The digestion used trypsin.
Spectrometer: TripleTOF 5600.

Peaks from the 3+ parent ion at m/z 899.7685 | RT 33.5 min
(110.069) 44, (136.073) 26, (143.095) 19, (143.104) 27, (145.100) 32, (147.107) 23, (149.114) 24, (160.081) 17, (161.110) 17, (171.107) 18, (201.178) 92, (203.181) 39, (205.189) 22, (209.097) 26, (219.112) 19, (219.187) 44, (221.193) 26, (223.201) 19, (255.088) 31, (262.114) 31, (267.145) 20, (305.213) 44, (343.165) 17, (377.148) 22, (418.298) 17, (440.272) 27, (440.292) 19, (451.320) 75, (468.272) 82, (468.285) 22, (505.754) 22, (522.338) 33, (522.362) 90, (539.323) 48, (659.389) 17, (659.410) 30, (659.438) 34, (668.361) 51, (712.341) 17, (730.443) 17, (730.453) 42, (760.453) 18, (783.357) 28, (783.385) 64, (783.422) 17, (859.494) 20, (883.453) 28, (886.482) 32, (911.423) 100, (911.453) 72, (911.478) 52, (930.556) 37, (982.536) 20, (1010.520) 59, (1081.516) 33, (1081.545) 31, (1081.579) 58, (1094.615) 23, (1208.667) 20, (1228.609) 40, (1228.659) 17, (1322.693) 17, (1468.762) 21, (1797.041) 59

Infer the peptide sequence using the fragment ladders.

The precursor is at m/z 899.7685, its charge is 3+, and its neutral mass is 2696.284 Da.

Here is the y series, read from the C-terminus and starting from water plus a proton (19.018):
y1 451.320: +432.302 = K(+304.21)
y2 522.362: +71.042 = A
y3 659.410: +137.048 = H
y4 730.453: +71.043 = A
y5 859.494: +129.041 = E
Between the last y ion and the whole peptide (MH+): 1837.80 = a gap that this step does not resolve

b-ion series, N-terminus onward, starting at 1.007 (a proton):
b1 468.272: +467.265 = Y with the terminal +304.21
b2 539.323: +71.051 = A
b3 668.361: +129.038 = E
b4 783.385: +115.024 = D
b5 911.453: +128.068 = Q
b6 1010.520: +99.067 = V
b7 1081.545: +71.025 = A
b8 1228.609: +147.064 = F

From b 1228.609, y 859.494 and the neutral mass: 610.20 = a gap that this step does not resolve

That gives (+304.21)-YAEDQVAF[gap 610.20]EAHAK(+304.21); these steps do not settle the rest.

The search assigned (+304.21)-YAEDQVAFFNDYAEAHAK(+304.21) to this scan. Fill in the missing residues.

FNDYA weighs 610.239, for the gap of 610.20.
Whole peptide: calculated 2696.333 Da, measured 2696.284.

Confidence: 99%
Peak assignments: y_1 at 451.32, y_2 at 522.36, y_3 at 659.41, y_4 at 730.45, y_5 at 859.49, b_1 at 468.27, b_2 at 539.32, b_3 at 668.36, b_4 at 783.39, b_5 at 911.45, b_6 at 1010.52, b_7 at 1081.55, b_8 at 1228.61, a_5 at 883.45, internal FND at 377.15, imm. H at 110.07, imm. Y at 136.07, cleaved tag at 305.21